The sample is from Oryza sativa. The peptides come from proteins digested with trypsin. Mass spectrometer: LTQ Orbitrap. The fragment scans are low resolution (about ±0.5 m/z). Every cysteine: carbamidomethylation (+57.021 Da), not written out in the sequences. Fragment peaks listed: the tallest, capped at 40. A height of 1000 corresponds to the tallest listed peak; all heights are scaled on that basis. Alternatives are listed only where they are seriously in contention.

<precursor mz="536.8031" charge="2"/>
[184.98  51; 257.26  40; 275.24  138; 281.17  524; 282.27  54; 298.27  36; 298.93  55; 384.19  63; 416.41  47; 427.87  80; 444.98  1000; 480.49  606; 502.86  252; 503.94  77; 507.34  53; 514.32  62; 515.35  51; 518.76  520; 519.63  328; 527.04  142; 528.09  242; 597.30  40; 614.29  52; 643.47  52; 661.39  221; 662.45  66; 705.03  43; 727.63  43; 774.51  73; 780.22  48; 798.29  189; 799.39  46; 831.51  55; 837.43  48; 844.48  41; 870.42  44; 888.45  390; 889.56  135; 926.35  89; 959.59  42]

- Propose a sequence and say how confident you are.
  LAGGIEQEKK, 99%

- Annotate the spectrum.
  {"184.98": "b2", "257.26": "y2-H2O", "275.24": "y2", "281.17": "b4-H2O", "384.19": "a5", "416.41": "y7(2+)", "444.98": "y8(2+)", "480.49": "y9(2+)", "514.32": "y4-H2O", "528.09": "precursor-H2O(2+)", "643.47": "y5-H2O", "661.39": "y5", "662.45": "y5 iso1", "774.51": "y6", "798.29": "b8", "799.39": "b8 iso1", "831.51": "y7", "870.42": "y8-H2O", "888.45": "y8", "889.56": "y8 iso1", "926.35": "b9", "959.59": "y9"}

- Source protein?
  Carbohydrate-binding-like fold (OsJ_01438, A2ZS73), residues 514 to 523.

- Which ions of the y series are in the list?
  y2, y5, y6, y7, y8 and y9.

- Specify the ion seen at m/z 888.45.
  The peak at m/z 888.45 is y8: the last 8 residues (GGIEQEKK), charge 1+.